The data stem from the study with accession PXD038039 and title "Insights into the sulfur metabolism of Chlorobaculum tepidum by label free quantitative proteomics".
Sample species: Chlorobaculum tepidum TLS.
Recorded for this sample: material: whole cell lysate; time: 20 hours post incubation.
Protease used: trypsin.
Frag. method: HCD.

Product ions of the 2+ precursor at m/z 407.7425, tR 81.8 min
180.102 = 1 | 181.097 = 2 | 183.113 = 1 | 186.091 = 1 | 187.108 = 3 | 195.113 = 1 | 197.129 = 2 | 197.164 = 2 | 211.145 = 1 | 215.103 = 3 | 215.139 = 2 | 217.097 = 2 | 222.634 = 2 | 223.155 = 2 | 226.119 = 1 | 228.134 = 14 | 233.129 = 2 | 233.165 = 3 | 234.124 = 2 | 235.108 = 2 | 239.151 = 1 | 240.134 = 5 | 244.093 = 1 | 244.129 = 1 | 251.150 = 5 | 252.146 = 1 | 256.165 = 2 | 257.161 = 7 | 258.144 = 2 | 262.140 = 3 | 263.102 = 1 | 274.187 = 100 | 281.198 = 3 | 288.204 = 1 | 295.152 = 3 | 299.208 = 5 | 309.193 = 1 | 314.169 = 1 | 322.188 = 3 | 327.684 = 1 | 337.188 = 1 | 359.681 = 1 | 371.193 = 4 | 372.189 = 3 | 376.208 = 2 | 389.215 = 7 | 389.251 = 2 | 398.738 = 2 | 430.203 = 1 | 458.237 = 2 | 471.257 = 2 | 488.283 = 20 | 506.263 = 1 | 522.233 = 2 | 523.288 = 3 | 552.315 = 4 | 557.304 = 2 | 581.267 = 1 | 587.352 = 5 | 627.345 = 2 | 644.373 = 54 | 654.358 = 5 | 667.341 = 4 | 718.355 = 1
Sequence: GLGVVDVR
Posterior probability: 99%
Lower-ranked matches: none in contention
Formula: C35H63N11O11 | Calculated mass: 813.4709 Da | Mass error: -0.5 ppm | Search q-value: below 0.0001 | Protein: HPr kinase/phosphorylase (hprK, Q8KBZ7) | Protein's organism: Chlorobaculum tepidum | Neutral mass: 813.470 Da | Stretches of unproven order: G1-L2, V7-R8
Annotated peaks:
* 187.11 = internal VD-CO
* 215.10 = internal VD
* 228.13 = b3+
* 256.17 = internal GVV
* 257.16 = y2-NH3+
* 274.19 = y2+
* 309.19 = b4-H2O+
* 314.17 = internal VVD
* 371.19 = internal GVVD
* 372.19 = y3-NH3+
* 389.22 = y3+
* 398.74 = precursor-H2O++
* 471.26 = y4-NH3+
* 488.28 = y4+
* 523.29 = b6-H2O+
* 587.35 = y5+
* 627.35 = y6-NH3+
* 644.37 = y6+